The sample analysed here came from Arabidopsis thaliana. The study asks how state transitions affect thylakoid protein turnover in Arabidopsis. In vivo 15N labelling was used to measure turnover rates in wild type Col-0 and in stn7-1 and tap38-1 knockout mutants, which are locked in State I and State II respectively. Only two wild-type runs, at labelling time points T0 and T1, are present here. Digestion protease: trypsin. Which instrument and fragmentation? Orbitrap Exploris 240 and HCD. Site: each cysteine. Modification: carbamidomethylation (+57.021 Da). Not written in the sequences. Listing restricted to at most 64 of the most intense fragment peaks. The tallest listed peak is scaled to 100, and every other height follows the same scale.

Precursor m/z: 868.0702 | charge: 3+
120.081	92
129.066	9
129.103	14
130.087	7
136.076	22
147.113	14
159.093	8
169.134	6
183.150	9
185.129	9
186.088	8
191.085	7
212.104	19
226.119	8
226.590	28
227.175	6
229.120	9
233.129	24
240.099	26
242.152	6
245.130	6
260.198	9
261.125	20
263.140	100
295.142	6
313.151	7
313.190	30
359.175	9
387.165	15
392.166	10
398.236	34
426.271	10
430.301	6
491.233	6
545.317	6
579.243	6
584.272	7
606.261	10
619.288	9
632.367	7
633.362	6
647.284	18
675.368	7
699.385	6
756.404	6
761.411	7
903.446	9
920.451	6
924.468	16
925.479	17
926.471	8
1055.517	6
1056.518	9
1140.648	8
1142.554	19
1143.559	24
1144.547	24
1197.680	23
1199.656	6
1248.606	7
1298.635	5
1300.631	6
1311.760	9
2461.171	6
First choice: [-17.0265]-QQFPYMVDPNTGVSMYESDGIIK [99%]
Mods: cyclisation to pyroglutamate on the N-terminus; Elemental formula: C116H172N26O38S2; Monoisotopic mass: 2601.1767 Da; Matched intensity: 44%; Bonds covered: 12 of 22; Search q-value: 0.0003; Measured neutral mass: 2601.189 Da; Order taken from the database: Q1-Q2, P4-Y5, M6-T11, G12-V13, S18-D19, G20-I21
Annotated peaks: immonium F = 120.081, y(1)-H2O = 129.103, y(1)-NH3 = 130.087, immonium Y = 136.076, y(1) = 147.113, a(2) = 212.104, b(2) = 240.099, y(2) = 260.198, int. PNT-H2O = 295.142, int. PNT = 313.151, a(3) = 359.175, b(3) = 387.165, int. PYM = 392.166, y(4) = 430.301, int. PYMV = 491.233, int. PYMVD = 606.261, a(5) = 619.288, y(6) = 632.367, b(5) = 647.284, y(7) = 761.411, y(8) = 924.468, y(8) M+1 = 925.479, y(9) = 1055.517, y(10) = 1142.554, y(10) M+1 = 1143.559, y(12) = 1298.635